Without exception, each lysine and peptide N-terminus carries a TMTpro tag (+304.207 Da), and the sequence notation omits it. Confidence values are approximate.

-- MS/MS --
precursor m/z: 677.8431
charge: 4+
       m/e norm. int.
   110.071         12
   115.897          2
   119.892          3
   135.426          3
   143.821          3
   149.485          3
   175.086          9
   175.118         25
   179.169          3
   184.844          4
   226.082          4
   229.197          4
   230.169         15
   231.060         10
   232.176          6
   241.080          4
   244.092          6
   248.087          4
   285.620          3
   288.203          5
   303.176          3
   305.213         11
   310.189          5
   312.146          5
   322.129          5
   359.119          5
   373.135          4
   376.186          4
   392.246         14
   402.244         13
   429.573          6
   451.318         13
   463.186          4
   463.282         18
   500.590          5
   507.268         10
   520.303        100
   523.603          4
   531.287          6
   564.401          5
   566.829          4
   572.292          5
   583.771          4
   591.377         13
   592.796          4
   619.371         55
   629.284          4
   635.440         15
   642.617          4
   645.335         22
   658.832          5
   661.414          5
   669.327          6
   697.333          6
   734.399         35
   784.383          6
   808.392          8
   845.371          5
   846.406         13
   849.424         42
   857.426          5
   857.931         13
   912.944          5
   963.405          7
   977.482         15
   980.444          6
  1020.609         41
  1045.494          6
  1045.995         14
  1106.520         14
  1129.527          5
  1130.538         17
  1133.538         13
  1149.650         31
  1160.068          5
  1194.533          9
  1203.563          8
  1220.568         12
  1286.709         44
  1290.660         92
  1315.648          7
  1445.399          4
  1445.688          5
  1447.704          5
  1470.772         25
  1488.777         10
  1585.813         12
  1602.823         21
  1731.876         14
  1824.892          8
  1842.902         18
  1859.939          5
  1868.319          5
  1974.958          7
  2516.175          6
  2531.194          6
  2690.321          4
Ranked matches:
* SAGVDDQENW(ox)HEGKENIR: 0.90
Chemical formula: C102[13C]14H180N30[15N]4O40 | Theoretical neutral mass: 2707.3447 Da | Explained intensity: 58% | Bonds covered: 16 of 17 | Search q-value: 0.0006 | Protein: Cytosol aminopeptidase (Lap3, Q9CPY7) | Location: 105-122 | Protein's organism: Mus musculus | Order not shown by the fragments: G13-K14
Peak annotations: 175.118 is y1; 288.203 is y2; 402.244 is y3; 531.287 is y4; 1020.609 is y6; 1149.650 is y7; 1286.709 is y8; 429.573 is y8^3; 1488.777 is y9; 1602.823 is y10; 1731.876 is y11; 1859.939 is y12; 1974.958 is y13; 1045.494 is y14^2; 697.333 is y14^3; 392.246 is b1; 463.282 is b2; 520.303 is b3; 619.371 is b4; 734.399 is b5; 849.424 is b6; 977.482 is b7; 1106.520 is b8; 1220.568 is b9; 1470.772 is y9-H2O; 857.426 is y11-H2O^2; 857.931 is y11-NH3^2; 1842.902 is y12-NH3; 591.377 is a4; 231.060 is internal DD; 244.092 is internal DQ; 359.119 is internal DDQ; 373.135 is internal DQE; 110.071 is Imm-H; 305.213 is cleaved tag

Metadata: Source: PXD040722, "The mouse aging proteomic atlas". Material from Mus musculus was analysed. Sample details: strain: C57BL/6J; genotype: wild type; mixed in run: ages 6, 15, 24 and 30 months. The enzyme used for digestion was trypsin. The spectra were recorded on Orbitrap Fusion Lumos.